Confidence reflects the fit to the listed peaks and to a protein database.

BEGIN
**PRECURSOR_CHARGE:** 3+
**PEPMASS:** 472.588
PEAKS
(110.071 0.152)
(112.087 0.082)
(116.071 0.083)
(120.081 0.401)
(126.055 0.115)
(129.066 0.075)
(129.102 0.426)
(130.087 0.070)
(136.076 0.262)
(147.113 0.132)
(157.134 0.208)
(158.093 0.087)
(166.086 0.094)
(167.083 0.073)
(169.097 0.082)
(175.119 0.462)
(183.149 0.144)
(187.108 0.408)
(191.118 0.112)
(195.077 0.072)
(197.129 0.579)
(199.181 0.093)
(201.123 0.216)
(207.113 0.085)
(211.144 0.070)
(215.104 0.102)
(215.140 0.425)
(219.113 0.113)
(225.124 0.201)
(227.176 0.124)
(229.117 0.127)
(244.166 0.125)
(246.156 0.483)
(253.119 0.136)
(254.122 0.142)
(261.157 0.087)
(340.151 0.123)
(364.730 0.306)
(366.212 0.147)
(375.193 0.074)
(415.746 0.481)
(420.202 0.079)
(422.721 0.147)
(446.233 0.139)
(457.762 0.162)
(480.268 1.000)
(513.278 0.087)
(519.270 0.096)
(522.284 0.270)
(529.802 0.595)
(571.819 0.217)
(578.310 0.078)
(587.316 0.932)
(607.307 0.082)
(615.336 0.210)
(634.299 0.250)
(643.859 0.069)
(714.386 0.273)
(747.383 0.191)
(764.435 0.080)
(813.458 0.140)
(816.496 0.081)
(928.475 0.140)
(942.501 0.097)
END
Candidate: ELDVEVSRLEAR
Probability correct: 99%
Mods: none
Molecular formula: C59H102N18O22
Share of listed intensity explained: 51%
Backbone bonds with an ion: 9 of 11
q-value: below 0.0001
Residues the ladder does not order: S7-R8, L9-E10
Interpreted peaks:
mz,ion
112.087,imm(R-NH3)
158.093,y1-NH3
169.097,int VS-H2O
175.119,y1
187.108,int VS
201.123,int LD-CO
215.104,int DV
215.140,a2
225.124,b2-H2O
229.117,int LD
246.156,y2
340.151,b3-H2O
366.212,y6++
415.746,y7++
480.268,y8++
529.802,y9++
578.310,y10-H2O++
587.316,y10++
643.859,y11++
714.386,y6-NH3
813.458,y7-NH3
928.475,b8
942.501,y8-NH3

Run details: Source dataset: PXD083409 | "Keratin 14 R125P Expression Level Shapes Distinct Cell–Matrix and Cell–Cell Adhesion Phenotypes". Organism: Homo sapiens. Experimental condition: material: integrin adhesion complexes from keratinocytes; time: 72 h culture; extract: DTBP-crosslinked integrin adhesion complex isolation, in-gel trypsin digestion. Peptides were generated by digestion with trypsin. Measured on Q Exactive HF.